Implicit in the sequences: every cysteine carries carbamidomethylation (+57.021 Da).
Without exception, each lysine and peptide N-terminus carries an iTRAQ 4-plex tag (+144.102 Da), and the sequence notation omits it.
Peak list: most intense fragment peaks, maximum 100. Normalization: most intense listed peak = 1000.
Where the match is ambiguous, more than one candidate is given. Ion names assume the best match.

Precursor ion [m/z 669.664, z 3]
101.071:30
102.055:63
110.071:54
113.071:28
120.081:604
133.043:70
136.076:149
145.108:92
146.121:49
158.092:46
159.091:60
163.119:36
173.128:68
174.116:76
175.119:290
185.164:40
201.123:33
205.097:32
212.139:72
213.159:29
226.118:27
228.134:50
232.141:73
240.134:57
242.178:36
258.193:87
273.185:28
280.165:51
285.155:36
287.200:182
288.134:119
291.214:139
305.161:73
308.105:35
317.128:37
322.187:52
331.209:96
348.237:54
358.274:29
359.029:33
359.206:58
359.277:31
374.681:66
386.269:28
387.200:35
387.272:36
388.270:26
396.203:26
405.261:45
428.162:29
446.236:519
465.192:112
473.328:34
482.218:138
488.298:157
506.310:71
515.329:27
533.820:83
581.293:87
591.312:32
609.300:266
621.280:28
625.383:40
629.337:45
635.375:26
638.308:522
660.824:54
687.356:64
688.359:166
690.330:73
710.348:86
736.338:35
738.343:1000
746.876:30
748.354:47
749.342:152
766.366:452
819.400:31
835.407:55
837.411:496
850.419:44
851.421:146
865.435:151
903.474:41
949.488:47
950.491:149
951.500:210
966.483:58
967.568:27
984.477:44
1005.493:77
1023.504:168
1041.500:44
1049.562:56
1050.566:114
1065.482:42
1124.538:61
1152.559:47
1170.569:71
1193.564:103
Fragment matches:
m/z 175.119: y1 +R
m/z 322.187: y2 +F
m/z 482.218: y3 +C
m/z 638.308: y5 +GV
m/z 766.366: y6 +Q
m/z 865.435: y7 +V
m/z 966.483: y8 +T
m/z 1023.504: y9 +G
m/z 1170.569: y10 +F
m/z 232.141: b1 +S
m/z 331.209: b2 +V
m/z 446.236: b3 +D
m/z 609.300: b4 +Y
m/z 738.343: b5 +E
m/z 837.411: b6 +V
m/z 984.477: b7 +F
m/z 1041.500: b8 +G
m/z 158.092: y1-NH3
m/z 305.161: y2-NH3
m/z 465.192: y3-NH3
m/z 621.280: y5-NH3
m/z 749.342: y6-NH3
m/z 1005.493: y9-H2O
m/z 1152.559: y10-H2O
m/z 819.400: b6-H2O
m/z 1124.538: b9-H2O
m/z 710.348: a5
m/z 173.128: TV-CO internal
m/z 201.123: TV internal
m/z 205.097: FG internal
m/z 228.134: VQ internal
m/z 285.155: VQG internal
m/z 308.105: CF internal
m/z 317.128: GVC internal
m/z 101.071: imm(Q)
m/z 102.055: imm(E)
m/z 120.081: imm(F)
m/z 133.043: imm(C(cam))
m/z 136.076: imm(Y)
m/z 145.108: whole tag
Proposed sequence: SVDYEVFGTVQGVCFR, probability 99%
Chemical formula: C87[13C]3H135N22[15N]O27S | Intensity explained: 63% | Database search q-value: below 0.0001 | Species: Mus musculus | Observed mass: 2005.970 Da | Stretches of unproven order: G12-V13

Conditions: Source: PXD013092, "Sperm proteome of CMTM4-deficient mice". Species: Mus musculus. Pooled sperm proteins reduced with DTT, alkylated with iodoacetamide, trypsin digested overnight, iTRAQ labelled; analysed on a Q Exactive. Sample conditions: material: sperm; itraq mix: Cmtm4 knockout and wild type. Proteins were subjected to digestion with trypsin. The instrument used was Q Exactive.